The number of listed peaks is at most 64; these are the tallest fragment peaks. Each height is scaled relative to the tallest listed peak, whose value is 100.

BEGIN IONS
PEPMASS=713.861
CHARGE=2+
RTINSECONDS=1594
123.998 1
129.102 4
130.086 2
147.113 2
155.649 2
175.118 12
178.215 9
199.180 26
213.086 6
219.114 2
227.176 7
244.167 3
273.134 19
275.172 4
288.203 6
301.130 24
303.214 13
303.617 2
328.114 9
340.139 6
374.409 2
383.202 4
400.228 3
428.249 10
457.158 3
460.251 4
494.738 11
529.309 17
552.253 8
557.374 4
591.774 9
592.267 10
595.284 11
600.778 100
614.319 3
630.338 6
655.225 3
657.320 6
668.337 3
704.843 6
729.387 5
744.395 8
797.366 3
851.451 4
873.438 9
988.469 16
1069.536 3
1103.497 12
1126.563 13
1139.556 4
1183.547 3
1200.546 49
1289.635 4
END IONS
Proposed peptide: LLPDDENTPEKR - high, 99%
Mods: none; Bonds covered: 10 of 11; Taxon: Homo sapiens; Residues the ladder does not order: P9-E10
Ions assigned:
y1: 175.12
a2: 199.18
internal PD: 213.09
b2: 227.18
y2: 303.21
internal PDD: 328.11
internal PDDE: 457.16
y8++: 494.74
y4: 529.31
y9++: 552.25
y10-H2O++: 591.77
y10-NH3++: 592.27
y10++: 600.78
y11++: 657.32
y6: 744.40
b7: 797.37
y7: 873.44
y8: 988.47
y9: 1103.50
y10: 1200.55

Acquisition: Taxonomy: Homo sapiens. Sample conditions: material: retinal pigment epithelium, organelle-enriched fraction; clinical group: no AMD (Minnesota Grading System stage 1). The protease used was trypsin. Data acquired on Orbitrap Fusion Lumos.